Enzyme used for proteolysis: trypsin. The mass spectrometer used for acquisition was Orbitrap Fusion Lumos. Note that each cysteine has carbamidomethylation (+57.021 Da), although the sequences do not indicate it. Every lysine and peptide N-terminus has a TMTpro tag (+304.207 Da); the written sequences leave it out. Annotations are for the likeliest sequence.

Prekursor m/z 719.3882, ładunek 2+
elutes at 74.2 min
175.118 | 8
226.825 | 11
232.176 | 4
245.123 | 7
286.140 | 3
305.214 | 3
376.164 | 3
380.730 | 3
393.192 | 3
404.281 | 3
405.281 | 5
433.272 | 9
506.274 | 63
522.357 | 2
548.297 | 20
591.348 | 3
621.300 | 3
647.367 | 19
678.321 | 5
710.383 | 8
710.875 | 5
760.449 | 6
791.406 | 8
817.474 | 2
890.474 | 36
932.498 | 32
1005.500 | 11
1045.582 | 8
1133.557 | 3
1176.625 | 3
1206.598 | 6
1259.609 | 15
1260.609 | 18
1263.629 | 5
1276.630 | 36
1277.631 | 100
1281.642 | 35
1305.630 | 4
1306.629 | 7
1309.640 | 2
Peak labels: y(1) +R 175.12 | y(3) +MS 393.19 | y(4) +L 506.27 | y(5) +D 621.30 | y(6) +G 678.32 | y(7) +L 791.41 | y(8) +V 890.47 | y(9) +D 1005.50 | b(1) +Q 433.27 | b(2) +D 548.30 | b(3) +V 647.37 | b(4) +L 760.45 | b(5) +G 817.47 | b(6) +D 932.50 | b(7) +L 1045.58 | b(8) +M 1176.63 | y(2)-NH3 245.12 | y(3)-NH3 376.16 | a(1) 405.28 | p-H2O++ 710.38 | p-NH3++ 710.88 | int(LGD) 286.14 | tag ion 305.21
Best match: QDVLGDLMSR (99%)
Molecular formula: C54[13C]7H105N15[15N]2O20S; Calculated monoisotopic mass: 1436.7618 Da; Mass error: +0.0 ppm; Share of listed intensity explained: 51%; Neutral mass: 1436.762 Da